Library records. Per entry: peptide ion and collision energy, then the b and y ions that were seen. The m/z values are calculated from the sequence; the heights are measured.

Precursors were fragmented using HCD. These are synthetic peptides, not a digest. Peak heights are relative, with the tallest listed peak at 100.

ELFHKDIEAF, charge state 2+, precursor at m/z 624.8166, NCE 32
<peaks>
166.086,100 (y1)
237.123,50 (y2)
770.383,39 (b6)
243.134,28 (b2)
1012.510,22 (b8)
859.431,20 (y7)
883.467,19 (b7)
722.372,16 (y6)
527.261,14 (b4)
1006.499,13 (y8)
542.277,13 (b9^2+)
1083.547,11 (b9)
503.753,9 (y8^2+)
655.356,8 (b5)
430.219,7 (y7^2+)
506.759,6 (b8^2+)
385.695,5 (b6^2+)
442.237,4 (b7^2+)
560.295,3 (y9^2+)
390.202,2 (b3)
366.166,2 (y3)
479.250,1 (y4)
</peaks>

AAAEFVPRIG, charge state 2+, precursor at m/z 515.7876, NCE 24
<peaks>
442.277,100 (y4)
688.414,64 (y6)
541.346,37 (y5)
143.081,32 (b2)
214.119,30 (b3)
343.161,27 (b4)
817.457,20 (y7)
444.751,17 (y8^2+)
888.494,16 (y8)
490.230,14 (b5)
589.298,14 (b6)
409.232,4 (y7^2+)
344.711,4 (y6^2+)
345.224,4 (y3)
480.269,3 (y9^2+)
421.730,3 (b8^2+)
478.272,2 (b9^2+)
189.123,1 (y2)
842.452,1 (b8)
959.531,1 (y9)
686.351,1 (b7)
271.176,1 (y5^2+)
</peaks>

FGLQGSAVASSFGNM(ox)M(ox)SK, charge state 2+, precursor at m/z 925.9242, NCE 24
<peaks>
1091.450,100 (y10)
1020.412,62 (y9)
1405.609,42 (y14)
1190.518,40 (y11)
760.399,35 (b8)
446.240,33 (b4)
933.380,30 (y8)
699.280,26 (y6)
661.330,20 (b7)
1261.555,20 (y12)
831.436,20 (b9)
846.348,17 (y7)
767.337,16 (y15^2+)
1348.587,13 (y13)
318.181,10 (b3)
918.468,10 (b10)
590.293,8 (b6)
503.261,8 (b5)
642.259,7 (y5)
381.180,6 (y3)
823.879,6 (y16^2+)
234.145,5 (y2)
528.216,5 (y4)
205.097,4 (b2)
147.113,4 (y1)
1209.590,3 (b13)
1152.568,3 (b12)
1533.667,3 (y15)
1323.633,3 (b14)
</peaks>

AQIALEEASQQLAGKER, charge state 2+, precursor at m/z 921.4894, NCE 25
<peaks>
1345.671,100 (y12)
200.103,98 (b2)
1016.548,94 (y9)
560.315,91 (y5)
384.224,81 (b4)
1216.628,81 (y11)
821.942,75 (y15^2+)
765.400,74 (y14^2+)
1087.585,73 (y10)
489.278,72 (y4)
313.187,71 (b3)
175.119,55 (y1)
1458.755,45 (y13)
304.162,42 (y2)
826.430,37 (b8)
801.458,35 (y7)
497.308,35 (b5)
755.393,35 (b7)
1529.792,33 (y14)
626.351,33 (b6)
929.516,31 (y8)
1169.580,31 (b11)
673.399,30 (y6)
729.881,29 (y13^2+)
1353.701,22 (b13)
1282.664,18 (b12)
432.257,15 (y3)
673.339,13 (y12^2+)
1538.817,12 (b15)
1041.521,12 (b10)
885.971,11 (y16^2+)
</peaks>

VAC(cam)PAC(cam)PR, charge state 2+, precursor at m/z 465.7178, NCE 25
<peaks>
600.292,100 (y5)
380.665,66 (y6^2+)
331.143,27 (b3)
760.323,21 (y6)
171.113,9 (b2)
300.650,7 (y5^2+)
831.360,5 (y7)
503.239,5 (y4)
272.172,4 (y2)
432.202,2 (y3)
416.184,2 (y7^2+)
659.264,1 (b6)
499.233,1 (b5)
428.196,1 (b4)
175.119,1 (y1)
</peaks>